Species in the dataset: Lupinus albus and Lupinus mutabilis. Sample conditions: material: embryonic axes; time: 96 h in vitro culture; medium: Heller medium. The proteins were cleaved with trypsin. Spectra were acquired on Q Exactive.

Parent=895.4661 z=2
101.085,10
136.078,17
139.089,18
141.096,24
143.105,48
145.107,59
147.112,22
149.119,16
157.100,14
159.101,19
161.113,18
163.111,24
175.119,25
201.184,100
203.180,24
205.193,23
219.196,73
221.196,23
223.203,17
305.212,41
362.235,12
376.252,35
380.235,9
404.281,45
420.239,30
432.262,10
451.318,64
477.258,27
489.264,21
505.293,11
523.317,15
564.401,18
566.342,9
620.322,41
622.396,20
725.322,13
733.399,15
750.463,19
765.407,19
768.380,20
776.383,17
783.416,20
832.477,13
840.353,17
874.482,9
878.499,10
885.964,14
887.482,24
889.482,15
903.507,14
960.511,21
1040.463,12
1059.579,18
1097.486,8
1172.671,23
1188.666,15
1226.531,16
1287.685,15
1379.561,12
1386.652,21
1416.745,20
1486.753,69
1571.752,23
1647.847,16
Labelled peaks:
| m/z | ion |
|---|---|
| 451.32 | y1+ +K[+304.2054] |
| 564.40 | y2+ +L |
| 750.46 | y4+ +GE |
| 1386.65 | y10+ |
| 404.28 | b1+ +[+304.2054]-V |
| 725.32 | b4+ +C[+45.9877]GD |
| 840.35 | b5+ +D |
| 1040.46 | b7+ +TV |
| 1097.49 | b8+ +G |
| 1226.53 | b9+ +E |
| 305.21 | tag ion |
Proposed peptide: [+304.2054]-VC[+45.9877]GDDTVGELK[+304.2054]
Conf.: 99%
Mods: an iTRAQ 8-plex tag on the N-terminus, methylthio (MMTS) blocking on C2 and an iTRAQ 8-plex tag on K11; Molecular formula: C61[13C]14H128N18[15N]2O25S2; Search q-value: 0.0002; Observed mass: 1788.918 Da; Stretches of unproven order: C2-D4, T6-V7